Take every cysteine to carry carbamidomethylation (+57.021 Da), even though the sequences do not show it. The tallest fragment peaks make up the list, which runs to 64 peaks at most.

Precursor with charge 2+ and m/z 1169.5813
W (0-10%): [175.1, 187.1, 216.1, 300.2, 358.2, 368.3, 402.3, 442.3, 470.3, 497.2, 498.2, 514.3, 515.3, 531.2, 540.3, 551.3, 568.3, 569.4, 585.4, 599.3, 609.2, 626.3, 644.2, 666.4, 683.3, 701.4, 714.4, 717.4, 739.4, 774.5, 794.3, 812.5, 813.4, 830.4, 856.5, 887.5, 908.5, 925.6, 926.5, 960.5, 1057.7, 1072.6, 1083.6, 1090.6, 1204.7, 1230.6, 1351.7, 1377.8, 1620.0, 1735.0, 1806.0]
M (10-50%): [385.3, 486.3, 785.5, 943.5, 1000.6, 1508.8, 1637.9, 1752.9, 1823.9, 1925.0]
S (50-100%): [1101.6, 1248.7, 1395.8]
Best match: GELNTADELFFTGSAAEVTPIR
Estimated confidence: confident, 99%
Formula: C103H160N26O36
Calculated mass: 2337.1489 Da
Bond coverage: 18 of 21
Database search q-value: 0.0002
Peak assignments:
mz,ion
175.1,y1
187.1,b2
300.2,b3
368.3,y3-NH3
385.3,y3
486.3,y4
497.2,b5-H2O
498.2,b5-NH3
515.3,b5
551.3,y11 2+
569.4,b6-NH3
585.4,y5
683.3,b7-H2O
701.4,b7
714.4,y6
785.5,y7
813.4,b8-NH3
830.4,b8
856.5,y8
943.5,b9 or y9
1000.6,y10
1072.6,b10-H2O
1083.6,y11-H2O
1090.6,b10
1101.6,y11
1230.6,y12-H2O
1248.7,y12
1395.8,y13
1508.8,y14
1620.0,y15-H2O
1637.9,y15
1735.0,y16-H2O
1752.9,y16
1806.0,y17-H2O
1823.9,y17
1925.0,y18

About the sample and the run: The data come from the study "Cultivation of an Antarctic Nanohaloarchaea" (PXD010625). Sample details: run type: fraction series; organism: Candidatus Nanohaloarchaeum antarcticus with Halorubrum lacusprofundi (enrichment co-culture); material: cells (whole cell protein extract); extract: SDS-PAGE gel slice, in-gel trypsin digest; fraction: gel slice below 52 kDa. The protease used was trypsin. Data acquired on Orbitrap Fusion Lumos. Fragment m/z values are accurate only to about 0.5.